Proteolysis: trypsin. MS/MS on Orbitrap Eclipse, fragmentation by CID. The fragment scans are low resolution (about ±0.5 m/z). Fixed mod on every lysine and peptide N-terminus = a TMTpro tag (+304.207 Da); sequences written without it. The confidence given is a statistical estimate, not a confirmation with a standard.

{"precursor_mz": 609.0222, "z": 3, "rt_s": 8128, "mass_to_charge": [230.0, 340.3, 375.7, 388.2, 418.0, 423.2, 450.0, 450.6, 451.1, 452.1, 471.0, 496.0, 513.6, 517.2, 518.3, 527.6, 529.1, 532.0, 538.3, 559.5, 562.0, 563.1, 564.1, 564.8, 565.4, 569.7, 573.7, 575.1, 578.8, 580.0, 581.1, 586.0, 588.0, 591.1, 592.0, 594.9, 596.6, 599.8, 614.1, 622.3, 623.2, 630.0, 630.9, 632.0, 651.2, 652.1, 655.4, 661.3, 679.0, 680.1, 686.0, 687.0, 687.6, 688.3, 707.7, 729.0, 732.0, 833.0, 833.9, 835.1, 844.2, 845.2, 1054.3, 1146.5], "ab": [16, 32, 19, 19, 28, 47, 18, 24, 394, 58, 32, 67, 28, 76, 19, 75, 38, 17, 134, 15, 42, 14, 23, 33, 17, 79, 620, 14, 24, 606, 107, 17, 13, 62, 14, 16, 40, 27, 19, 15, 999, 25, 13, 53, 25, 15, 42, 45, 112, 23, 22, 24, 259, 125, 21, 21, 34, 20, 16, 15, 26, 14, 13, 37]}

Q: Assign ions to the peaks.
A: 451.1: y1 | 580.0: y2 | 418.0: b1 | 517.2: b2 | 423.2: b5^2 | 1146.5: b8 | 573.7: b8^2 | 623.2: b9^2 | 687.6: b10^2 | 562.0: y2-H2O | 529.1: b7-H2O^2 | 538.3: b7^2 or y7-H2O^2 | 679.0: y3 or b10-H2O^2 | 452.1: y1 isotope | 518.3: b2 isotope | 563.1: y2-H2O isotope | 581.1: y2 isotope

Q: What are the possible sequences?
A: IVSQIDDAVEK, confident

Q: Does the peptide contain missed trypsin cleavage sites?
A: None.

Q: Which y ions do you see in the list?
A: y1 and y2.

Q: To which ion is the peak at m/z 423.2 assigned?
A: It is b5^2 at m/z 423.2: the first 5 residues (IVSQI), charge 2+.

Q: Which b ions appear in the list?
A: b1, b2, b5, b8, b9 and b10.